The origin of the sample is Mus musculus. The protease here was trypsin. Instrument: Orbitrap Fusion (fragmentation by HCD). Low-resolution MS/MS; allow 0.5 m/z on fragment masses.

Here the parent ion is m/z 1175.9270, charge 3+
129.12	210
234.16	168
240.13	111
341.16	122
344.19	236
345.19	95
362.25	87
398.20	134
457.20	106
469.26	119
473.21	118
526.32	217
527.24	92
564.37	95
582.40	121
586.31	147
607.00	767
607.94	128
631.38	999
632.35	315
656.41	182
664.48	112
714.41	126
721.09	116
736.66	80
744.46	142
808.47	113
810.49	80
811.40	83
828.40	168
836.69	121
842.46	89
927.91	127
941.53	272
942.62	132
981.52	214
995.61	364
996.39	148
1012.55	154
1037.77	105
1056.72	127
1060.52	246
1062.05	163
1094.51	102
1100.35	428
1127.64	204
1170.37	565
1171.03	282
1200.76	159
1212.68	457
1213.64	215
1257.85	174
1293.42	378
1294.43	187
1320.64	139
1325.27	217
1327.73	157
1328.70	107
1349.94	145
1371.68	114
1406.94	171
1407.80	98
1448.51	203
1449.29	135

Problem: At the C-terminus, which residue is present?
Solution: The residue is serine (S).

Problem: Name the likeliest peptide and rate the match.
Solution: IDDLEKNIADLMTQAGVEELDPENKIPTAQKS, probability 99%

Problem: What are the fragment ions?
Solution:
ion	m/z
y2	234.16
b3	344.19
y3	362.25
b4	457.20
b10 2+	564.37
b5	586.31
y11 2+	607.00
y6	631.38
y6 isotope	632.35
y12 2+	664.48
b6	714.41
y13 2+	721.09
b13 2+	736.66
y7	744.46
b7-H2O	810.49
b7-NH3	811.40
b7	828.40
b15 2+	836.69
y17 2+	927.91
b8	941.53
b8 isotope	942.62
b9-NH3	995.61
b9	1012.55
b20 2+	1100.35
b10	1127.64
y11	1212.68
y11 isotope	1213.64
y23 2+	1257.85
y24 2+	1293.42
y12	1327.73
y12 isotope	1328.70
y25 2+	1349.94
b12	1371.68
y26 2+	1406.94
b26 2+	1448.51

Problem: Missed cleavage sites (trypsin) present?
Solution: Yes, 3; the enzyme did not cut after K6, K25 and K31.

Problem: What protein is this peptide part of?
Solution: Heat shock factor-binding protein 1 (Hsbp1, Q9CQZ1), residues 45 to 76.

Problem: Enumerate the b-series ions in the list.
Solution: b3, b4, b5, b6, b7, b8, b9, b10, b12, b13, b15, b20 and b26.